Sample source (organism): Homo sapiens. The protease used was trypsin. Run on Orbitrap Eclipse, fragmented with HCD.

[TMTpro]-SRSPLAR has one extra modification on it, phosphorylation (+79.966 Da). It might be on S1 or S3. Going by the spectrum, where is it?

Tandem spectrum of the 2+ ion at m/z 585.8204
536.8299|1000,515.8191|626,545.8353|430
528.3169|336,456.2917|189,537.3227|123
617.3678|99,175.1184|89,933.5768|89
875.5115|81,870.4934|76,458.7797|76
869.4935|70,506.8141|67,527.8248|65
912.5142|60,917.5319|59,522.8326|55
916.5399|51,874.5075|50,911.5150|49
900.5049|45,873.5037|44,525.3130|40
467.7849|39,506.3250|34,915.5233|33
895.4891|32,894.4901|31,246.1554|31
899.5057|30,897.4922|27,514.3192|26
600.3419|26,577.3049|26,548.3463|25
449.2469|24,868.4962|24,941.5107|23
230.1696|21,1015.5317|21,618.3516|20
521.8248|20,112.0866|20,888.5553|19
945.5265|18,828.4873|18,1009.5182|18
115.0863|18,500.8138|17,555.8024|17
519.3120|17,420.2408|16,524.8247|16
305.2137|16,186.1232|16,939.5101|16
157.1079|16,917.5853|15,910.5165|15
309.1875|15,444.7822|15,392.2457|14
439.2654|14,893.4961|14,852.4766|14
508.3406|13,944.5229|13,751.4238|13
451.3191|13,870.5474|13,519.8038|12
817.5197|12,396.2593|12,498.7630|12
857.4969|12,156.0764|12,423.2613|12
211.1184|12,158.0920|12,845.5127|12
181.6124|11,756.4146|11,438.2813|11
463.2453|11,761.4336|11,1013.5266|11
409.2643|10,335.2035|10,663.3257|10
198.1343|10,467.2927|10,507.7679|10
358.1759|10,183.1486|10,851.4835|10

Position of the modification: S3. Written out: [TMTpro]-SRS[Phospho]PLAR. b1+ at 392.2457 and b2+ at 548.3463: consistent with S3, not with S1.

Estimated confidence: very high, 99%
Ion assignments:
  536.8299 prec-H3PO4++
  456.2917 y4+
  617.3678 b3-H3PO4+
  175.1184 y1+
  525.3130 y5-H3PO4+
  246.1554 y2+
  577.3049 prec-NH3++
  548.3463 b2+
  112.0866 Imm-R-NH3
  305.2137 whole tag
  157.1079 y1-H2O+
  392.2457 b1+
  439.2654 y4-NH3+
  498.7630 b6++
  158.0920 y1-NH3+
  438.2813 y4-H2O+
  463.2453 b5++